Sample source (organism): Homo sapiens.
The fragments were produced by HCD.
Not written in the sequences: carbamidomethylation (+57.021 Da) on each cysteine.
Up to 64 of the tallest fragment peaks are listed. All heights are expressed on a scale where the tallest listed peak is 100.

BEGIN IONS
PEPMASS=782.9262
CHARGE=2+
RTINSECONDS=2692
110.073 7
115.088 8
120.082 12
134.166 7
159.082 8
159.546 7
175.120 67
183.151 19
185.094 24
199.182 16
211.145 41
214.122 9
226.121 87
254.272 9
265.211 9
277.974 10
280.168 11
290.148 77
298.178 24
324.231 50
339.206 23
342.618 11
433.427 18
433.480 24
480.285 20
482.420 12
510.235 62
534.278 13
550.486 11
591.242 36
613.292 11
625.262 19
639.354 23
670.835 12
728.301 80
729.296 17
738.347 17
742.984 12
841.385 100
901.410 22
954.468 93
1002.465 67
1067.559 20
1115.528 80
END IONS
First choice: LSSPLLILHGEDDR
Probability correct: 99%
Competing matches: none close
Elemental formula: C68H113N19O23 | Theoretical neutral mass: 1563.8257 Da | Bond coverage: 8 of 13 | Source protein: Protein ABHD12B (ABHD12B, Q7Z5M8) | Residues the ladder does not order: L1-S3, P4-L5, G10-D12
Explained peaks:
175.120 y1
290.148 y2
591.242 y5
728.301 y6
841.385 y7
954.468 y8
1067.559 y9
534.278 y9++
639.354 y11++
480.285 b5-H2O
183.151 int(PL-CO)
185.094 int(SP)
211.145 int(PL)
280.168 int(SPL-H2O)
298.178 int(SPL)
324.231 int(PLL)
110.073 imm. H